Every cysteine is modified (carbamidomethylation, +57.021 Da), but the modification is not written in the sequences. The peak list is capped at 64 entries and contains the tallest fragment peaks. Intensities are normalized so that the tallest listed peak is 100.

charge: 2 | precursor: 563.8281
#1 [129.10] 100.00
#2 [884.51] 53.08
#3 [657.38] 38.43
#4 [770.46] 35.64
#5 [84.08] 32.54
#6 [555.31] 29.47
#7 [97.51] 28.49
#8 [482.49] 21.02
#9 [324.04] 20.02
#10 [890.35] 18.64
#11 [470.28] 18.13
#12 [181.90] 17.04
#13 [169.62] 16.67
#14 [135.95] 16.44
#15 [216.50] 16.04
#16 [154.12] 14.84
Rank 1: GGKNLAWRPK (confidence 0.90)
Molecular formula: C51H83N17O12
Mass error: +0.8 ppm
Explained intensity: 64%
Cleavages seen: 3 of 9
Explained peaks: {"y5": 657.38, "y6": 770.46, "y7": 884.51, "b5": 470.28, "y1-18": 129.10, "p-17(2+)": 555.31, "imm(K-17)": 84.08}

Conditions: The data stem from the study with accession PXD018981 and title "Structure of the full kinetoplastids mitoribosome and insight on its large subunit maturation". Species listed for the study: Leishmania tarentolae and Trypanosoma cruzi cruzi. The sample was digested using trypsin. Instrument | Q Exactive.